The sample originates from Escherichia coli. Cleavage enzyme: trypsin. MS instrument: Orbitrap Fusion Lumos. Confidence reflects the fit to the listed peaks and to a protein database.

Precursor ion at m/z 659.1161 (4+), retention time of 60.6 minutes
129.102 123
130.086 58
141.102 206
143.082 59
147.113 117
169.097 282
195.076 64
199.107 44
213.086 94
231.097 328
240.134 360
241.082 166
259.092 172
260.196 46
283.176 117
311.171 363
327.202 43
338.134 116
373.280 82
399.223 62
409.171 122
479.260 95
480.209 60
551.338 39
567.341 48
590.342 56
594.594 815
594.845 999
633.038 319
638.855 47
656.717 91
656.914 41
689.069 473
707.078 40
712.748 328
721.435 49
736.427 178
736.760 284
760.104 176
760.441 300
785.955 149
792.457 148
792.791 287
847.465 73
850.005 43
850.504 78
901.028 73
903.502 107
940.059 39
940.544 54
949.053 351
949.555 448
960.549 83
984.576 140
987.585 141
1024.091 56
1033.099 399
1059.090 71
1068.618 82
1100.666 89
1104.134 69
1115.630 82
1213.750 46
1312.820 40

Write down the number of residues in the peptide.
Number of residues: 24.

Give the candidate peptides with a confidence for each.
EEPAAAPAPTKEEVLLTEIRDLLK (0.99)

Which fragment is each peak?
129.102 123 y1-H2O
130.086 58 y1-NH3
141.102 206 internal-PA-CO
143.082 59 internal-AA
147.113 117 y1
169.097 282 internal-PA
195.076 64 ?
199.107 44 internal-PT
213.086 94 ?
231.097 328 a2
240.134 360 internal-PAA
241.082 166 b2-H2O
259.092 172 b2
260.196 46 y2
283.176 117 ?
311.171 363 internal-PAAA
327.202 43 internal-PTK
338.134 116 b3-H2O
373.280 82 y3
399.223 62 ?
409.171 122 b4-H2O
479.260 95 internal-PAAAPA
480.209 60 b5-H2O
551.338 39 ?
567.341 48 ?
590.342 56 ?
594.594 815 y22 4+
594.845 999 y22 4+ M+1
633.038 319 y16 3+
638.855 47 ?
656.717 91 y17 3+
656.914 41 y11 2+
689.069 473 y18 3+
707.078 40 ?
712.748 328 y19 3+
721.435 49 y12 2+
736.427 178 y20 3+
736.760 284 y20 3+ M+1
760.104 176 y21 3+
760.441 300 y21 3+ M+1
785.955 149 y13 2+
792.457 148 y22 3+
792.791 287 y22 3+ M+1
847.465 73 ?
850.005 43 y14 2+
850.504 78 y14 2+ M+1
901.028 73 ?
903.502 107 ?
940.059 39 ?
940.544 54 y16-NH3 2+
949.053 351 y16 2+
949.555 448 y16 2+ M+1
960.549 83 ?
984.576 140 y17 2+
987.585 141 y8
1024.091 56 y18-H2O 2+
1033.099 399 y18 2+
1059.090 71 ?
1068.618 82 y19 2+
1100.666 89 y9
1104.134 69 y20 2+
1115.630 82 ?
1213.750 46 y10
1312.820 40 y11